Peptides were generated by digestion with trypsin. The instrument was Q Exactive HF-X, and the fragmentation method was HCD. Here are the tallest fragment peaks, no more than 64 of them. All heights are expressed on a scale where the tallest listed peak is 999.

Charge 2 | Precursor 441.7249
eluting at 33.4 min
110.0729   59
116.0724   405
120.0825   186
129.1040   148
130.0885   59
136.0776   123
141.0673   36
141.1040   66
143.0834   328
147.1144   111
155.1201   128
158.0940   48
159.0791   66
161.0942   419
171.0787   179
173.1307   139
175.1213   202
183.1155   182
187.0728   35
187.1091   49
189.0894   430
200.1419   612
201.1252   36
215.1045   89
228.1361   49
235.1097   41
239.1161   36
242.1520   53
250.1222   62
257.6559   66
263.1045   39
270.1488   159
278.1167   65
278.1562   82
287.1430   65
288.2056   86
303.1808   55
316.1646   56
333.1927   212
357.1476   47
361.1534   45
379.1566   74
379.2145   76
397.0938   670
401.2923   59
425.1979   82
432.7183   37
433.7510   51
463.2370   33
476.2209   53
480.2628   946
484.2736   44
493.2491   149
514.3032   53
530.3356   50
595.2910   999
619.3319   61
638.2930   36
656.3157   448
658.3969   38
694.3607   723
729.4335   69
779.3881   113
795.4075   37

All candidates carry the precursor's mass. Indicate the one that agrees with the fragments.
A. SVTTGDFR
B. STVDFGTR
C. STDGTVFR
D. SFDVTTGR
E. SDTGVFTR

Answer: B

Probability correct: 0.99
Annotated peaks: 175.1213 (y1), 333.1927 (y3), 480.2628 (y4), 595.2910 (y5), 694.3607 (y6), 795.4075 (y7), 189.0894 (b2), 158.0940 (y1-NH3), 316.1646 (y3-NH3), 463.2370 (y4-NH3), 171.0787 (b2-H2O), 270.1488 (b3-H2O), 161.0942 (a2), 432.7183 (p-H2O(2+)), 141.0673 (internal GT-H2O), 159.0791 (internal GT), 173.1307 (internal TV-CO), 183.1155 (internal TV-H2O), 187.1091 (internal VD-CO), 201.1252 (internal TV), 215.1045 (internal VD), 235.1097 (internal DF-CO), 263.1045 (internal DF), 120.0825 (imm(F))